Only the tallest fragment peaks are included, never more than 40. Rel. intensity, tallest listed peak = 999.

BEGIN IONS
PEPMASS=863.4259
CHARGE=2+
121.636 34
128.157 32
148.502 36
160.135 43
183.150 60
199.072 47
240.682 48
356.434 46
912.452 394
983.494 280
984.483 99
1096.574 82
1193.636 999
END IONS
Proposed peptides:
* ETSTNPIASIFAW(diox)TR - very low, 35%
* something unlisted - medium, 65%
Assigned peaks: y7 at 912.452 | y8 at 983.494 | y9 at 1096.574 | y10 at 1193.636

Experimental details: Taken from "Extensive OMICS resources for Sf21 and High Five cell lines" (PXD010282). Organisms in this study: Spodoptera frugiperda and Trichoplusia ni. Conditions of this sample: strain: High Five; material: cells; extract: tryptic peptides, high pH reversed-phase prefractionated; method: MaxQuant Andromeda peak list, HCD FTMS. The proteins were cleaved with trypsin. Charge deconvolution was applied to those fragments whose charge was readable.